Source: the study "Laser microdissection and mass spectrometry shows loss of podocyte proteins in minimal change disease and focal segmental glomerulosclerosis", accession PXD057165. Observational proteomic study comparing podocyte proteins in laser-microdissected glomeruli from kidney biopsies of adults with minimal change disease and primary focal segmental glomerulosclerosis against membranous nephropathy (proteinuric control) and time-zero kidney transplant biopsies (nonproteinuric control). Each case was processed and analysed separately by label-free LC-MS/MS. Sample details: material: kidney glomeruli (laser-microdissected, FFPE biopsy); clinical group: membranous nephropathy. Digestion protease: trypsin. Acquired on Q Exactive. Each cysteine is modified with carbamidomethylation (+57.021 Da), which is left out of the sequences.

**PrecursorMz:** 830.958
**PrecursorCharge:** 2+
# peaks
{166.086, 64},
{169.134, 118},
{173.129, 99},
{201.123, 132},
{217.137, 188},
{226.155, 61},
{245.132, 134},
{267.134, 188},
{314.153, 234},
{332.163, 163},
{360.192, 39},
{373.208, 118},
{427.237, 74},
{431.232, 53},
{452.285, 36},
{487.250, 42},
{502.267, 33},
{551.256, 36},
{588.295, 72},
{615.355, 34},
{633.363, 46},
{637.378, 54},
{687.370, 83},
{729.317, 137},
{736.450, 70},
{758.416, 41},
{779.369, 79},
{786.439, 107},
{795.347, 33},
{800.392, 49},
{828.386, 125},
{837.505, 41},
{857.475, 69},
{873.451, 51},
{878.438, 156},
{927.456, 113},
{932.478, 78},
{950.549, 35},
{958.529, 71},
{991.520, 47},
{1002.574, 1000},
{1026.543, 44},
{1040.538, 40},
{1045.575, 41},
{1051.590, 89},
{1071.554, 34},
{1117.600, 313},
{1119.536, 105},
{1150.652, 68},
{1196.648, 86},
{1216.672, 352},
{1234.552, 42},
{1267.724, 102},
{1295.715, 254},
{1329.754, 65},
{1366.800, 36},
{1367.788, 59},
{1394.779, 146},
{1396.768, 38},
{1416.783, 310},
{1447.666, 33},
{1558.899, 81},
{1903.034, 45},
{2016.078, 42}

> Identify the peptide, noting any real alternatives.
{"IMSIVDPNRLGVVTF": "firm"}

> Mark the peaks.
1002.574 = y9+; 1216.672 = y11+; 1117.600 = y10+; 1416.783 = y13+; 1295.715 = b12+; 314.153 = b3-H2O+; 267.134 = y2+; 217.137 = a2+; 332.163 = b3+; 1394.779 = b13+; 245.132 = b2+; 201.123 = SI internal; 1267.724 = a12+; 173.129 = SI-CO internal; 1196.648 = b11+; 427.237 = b4-H2O+; 1329.754 = y12+; 166.086 = y1+; 637.378 = PNRLGV internal; 431.232 = MSIV internal; 1026.543 = b9+

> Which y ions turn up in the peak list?
y1, y2, y9, y10, y11, y12 and y13.